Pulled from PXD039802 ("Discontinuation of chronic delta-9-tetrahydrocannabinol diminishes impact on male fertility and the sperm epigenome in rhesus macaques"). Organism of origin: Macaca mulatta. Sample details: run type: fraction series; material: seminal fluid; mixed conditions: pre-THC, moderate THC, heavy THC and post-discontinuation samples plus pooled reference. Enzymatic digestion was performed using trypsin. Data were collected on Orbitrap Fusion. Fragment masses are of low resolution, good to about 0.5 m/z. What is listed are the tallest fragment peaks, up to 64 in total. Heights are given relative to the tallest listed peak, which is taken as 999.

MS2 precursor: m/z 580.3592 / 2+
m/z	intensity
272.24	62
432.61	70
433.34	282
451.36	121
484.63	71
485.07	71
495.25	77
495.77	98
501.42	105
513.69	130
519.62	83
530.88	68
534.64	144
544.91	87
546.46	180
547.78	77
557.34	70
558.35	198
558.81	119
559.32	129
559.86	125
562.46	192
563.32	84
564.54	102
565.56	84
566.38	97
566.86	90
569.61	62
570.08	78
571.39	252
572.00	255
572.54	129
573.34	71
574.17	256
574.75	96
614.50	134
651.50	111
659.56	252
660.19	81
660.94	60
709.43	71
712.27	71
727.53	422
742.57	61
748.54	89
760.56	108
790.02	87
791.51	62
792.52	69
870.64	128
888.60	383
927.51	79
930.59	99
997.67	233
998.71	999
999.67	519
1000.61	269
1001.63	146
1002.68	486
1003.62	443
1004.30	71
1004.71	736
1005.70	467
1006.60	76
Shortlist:
1. [+304.2071]-QLLTQPR, 95%
Modifications: a TMTpro tag on the N-terminus
Mass error: -0.6 ppm
Matched intensity: 22%
Backbone bonds with an ion: 5 of 6
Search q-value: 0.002
Assignments:
| m/z | ion |
|---|---|
| 272.24 | y2 |
| 433.34 | b1 |
| 501.42 | y4 |
| 546.46 | b2 |
| 571.39 | p-H2O^2 |
| 614.50 | y5 |
| 659.56 | b3 |
| 709.43 | y6-H2O |
| 727.53 | y6 |
| 742.57 | b4-H2O |
| 760.56 | b4 |
| 870.64 | b5-H2O |
| 888.60 | b5 |